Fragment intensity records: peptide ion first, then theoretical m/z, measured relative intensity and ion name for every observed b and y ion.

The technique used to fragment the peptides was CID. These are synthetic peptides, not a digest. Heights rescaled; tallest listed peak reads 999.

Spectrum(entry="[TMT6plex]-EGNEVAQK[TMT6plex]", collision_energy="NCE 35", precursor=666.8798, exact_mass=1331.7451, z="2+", data=[
    (575.371, 999, "y3"),
    (659.320, 859, "b4"),
    (758.388, 719, "b5"),
    (974.547, 599, "y7"),
    (376.276, 559, "y1"),
    (829.425, 490, "b6"),
    (674.440, 480, "y4"),
    (957.484, 480, "b7"),
    (504.334, 390, "y2"),
    (359.213, 380, "b1"),
    (803.482, 270, "y5"),
    (530.277, 260, "b3"),
    (917.525, 140, "y6"),
    (487.777, 110, "y7 2+"),
    (416.234, 90, "b2"),
    (402.245, 10, "y5 2+")
])

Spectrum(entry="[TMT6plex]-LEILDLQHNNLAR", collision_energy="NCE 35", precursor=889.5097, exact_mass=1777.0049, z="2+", data=[
    (965.528, 999, "y8"),
    (813.492, 989, "b5"),
    (472.297, 330, "b2"),
    (1306.723, 240, "y11"),
    (1080.554, 230, "y9"),
    (585.381, 220, "b3"),
    (1193.639, 220, "y10"),
    (698.465, 170, "b4"),
    (724.385, 170, "y6"),
    (1054.635, 160, "b7"),
    (852.443, 150, "y7"),
    (710.393, 130, "b10 2+"),
    (1435.765, 130, "y12"),
    (343.254, 110, "b1"),
    (587.326, 110, "y5"),
    (766.935, 110, "b11 2+"),
    (926.576, 100, "b6"),
    (473.283, 90, "y4"),
    (802.454, 70, "b12 2+"),
    (1603.901, 70, "b12"),
    (653.865, 60, "y11 2+"),
    (1191.693, 40, "b8"),
    (1305.736, 30, "b9"),
    (1419.779, 30, "b10"),
    (1532.863, 20, "b11"),
    (359.240, 10, "y3"),
    (596.350, 10, "b8 2+")
])

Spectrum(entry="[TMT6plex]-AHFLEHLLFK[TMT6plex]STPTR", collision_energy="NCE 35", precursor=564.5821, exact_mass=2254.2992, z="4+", data=[
    (589.858, 999, "y8 2+"),
    (646.400, 689, "y9 2+"),
    (482.764, 620, "b6 2+"),
    (539.306, 413, "b7 2+"),
    (476.956, 379, "y10 3+"),
    (533.316, 379, "y7 2+"),
    (714.930, 344, "y10 2+"),
    (827.461, 241, "b5"),
    (438.266, 138, "b2"),
    (779.451, 138, "y11 2+"),
    (414.234, 103, "b5 2+"),
    (459.782, 103, "y6 2+"),
    (585.335, 103, "b3"),
    (595.848, 103, "b8 2+"),
    (698.419, 103, "b4"),
    (293.171, 69, "b3 2+"),
    (349.713, 69, "b4 2+"),
    (519.970, 69, "y11 3+"),
    (606.687, 69, "y13 3+"),
    (669.382, 69, "b9 2+"),
    (694.403, 69, "b14 3+"),
    (175.119, 34, "y1"),
    (474.267, 34, "y4"),
    (835.993, 34, "y12 2+")
])

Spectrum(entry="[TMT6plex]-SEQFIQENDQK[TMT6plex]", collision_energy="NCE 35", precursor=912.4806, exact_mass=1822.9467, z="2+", data=[
    (1320.627, 999, "b9"),
    (504.334, 919, "y2"),
    (834.456, 669, "b5"),
    (721.372, 619, "b4"),
    (733.404, 390, "y4"),
    (990.505, 370, "y6"),
    (1103.589, 370, "y7"),
    (574.303, 360, "b3"),
    (962.514, 360, "b6"),
    (862.447, 340, "y5"),
    (1091.557, 310, "b7"),
    (1250.658, 260, "y8"),
    (446.245, 240, "b2"),
    (376.276, 130, "y1"),
    (1378.716, 130, "y9"),
    (1205.600, 120, "b8"),
    (619.361, 110, "y3"),
    (1448.686, 100, "b10"),
    (317.202, 60, "b1"),
    (1507.759, 60, "y10"),
    (552.298, 30, "y7 2+")
])

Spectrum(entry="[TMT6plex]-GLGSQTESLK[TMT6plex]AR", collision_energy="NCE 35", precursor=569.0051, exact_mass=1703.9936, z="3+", data=[
    (402.269, 999, "y5 2+"),
    (765.948, 612, "b11 2+"),
    (730.430, 449, "b10 2+"),
    (773.435, 265, "b6"),
    (358.753, 245, "y4 2+"),
    (902.478, 245, "b7"),
    (672.388, 224, "b5"),
    (517.314, 184, "y7 2+"),
    (653.370, 184, "y10 2+"),
    (544.329, 163, "b4"),
    (709.912, 143, "y11 2+"),
    (400.276, 122, "b2"),
    (457.297, 102, "b3"),
    (175.119, 82, "y1"),
    (624.859, 82, "y9 2+"),
    (803.530, 82, "y5"),
    (466.790, 61, "y6 2+"),
    (603.414, 61, "y3"),
    (716.498, 61, "y4"),
    (989.510, 61, "b8"),
    (246.156, 41, "y2"),
    (287.192, 41, "b1"),
    (1033.620, 41, "y7"),
    (581.343, 20, "y8 2+"),
    (932.573, 20, "y6")
])